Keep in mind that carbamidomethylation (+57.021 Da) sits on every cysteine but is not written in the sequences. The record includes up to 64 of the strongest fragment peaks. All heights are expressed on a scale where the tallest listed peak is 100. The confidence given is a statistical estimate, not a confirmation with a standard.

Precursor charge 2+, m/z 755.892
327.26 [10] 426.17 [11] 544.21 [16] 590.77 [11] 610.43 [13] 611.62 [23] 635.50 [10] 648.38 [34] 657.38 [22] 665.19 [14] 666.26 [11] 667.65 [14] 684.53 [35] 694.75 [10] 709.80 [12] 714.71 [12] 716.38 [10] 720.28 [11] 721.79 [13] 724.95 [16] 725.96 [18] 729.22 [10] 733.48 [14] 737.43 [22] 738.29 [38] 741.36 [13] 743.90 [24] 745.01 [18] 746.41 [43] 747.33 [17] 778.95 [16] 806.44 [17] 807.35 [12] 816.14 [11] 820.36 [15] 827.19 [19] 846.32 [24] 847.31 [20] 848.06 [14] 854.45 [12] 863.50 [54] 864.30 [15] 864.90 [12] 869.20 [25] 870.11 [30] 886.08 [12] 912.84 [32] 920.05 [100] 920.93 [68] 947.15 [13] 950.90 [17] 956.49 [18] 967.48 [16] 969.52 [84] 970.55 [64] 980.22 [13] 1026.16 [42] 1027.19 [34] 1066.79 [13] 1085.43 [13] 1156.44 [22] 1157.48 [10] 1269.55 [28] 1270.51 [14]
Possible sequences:
1. LQIAEEGLLDSVSH (99%)
Modifications: none
Chemical formula: C65H107N17O24
Monoisotopic mass: 1509.7675 Da
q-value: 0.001
Protein: Lipoxygenase (KP509_07G087700, A0A8T2UK21)
Protein positions: 11-24
Taxon: Ceratopteris richardii
Observed mass: 1509.769 Da
Cleavage: one end was not made by the enzyme
Ions assigned: 746.41 precursor-H2O^2; 684.53 b6; 1269.55 y12; 1156.44 y11; 657.38 y6; 956.49 y9; 544.21 y5; 967.48 b9; 1270.51 y12 M+1; 741.36 b7; 1085.43 y10; 854.45 b8; 426.17 b4; 1157.48 y11 M+1; 635.50 y12^2; 327.26 a3

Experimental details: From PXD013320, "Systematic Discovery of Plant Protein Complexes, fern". Organism(s): Ceratopteris richardii. Recorded for this sample: run type: fraction series; material: frond extract; extract: native extract, size exclusion chromatography. Peptides were generated by digestion with trypsin. Run on Orbitrap Fusion. Fragment m/z values are accurate only to about 0.5.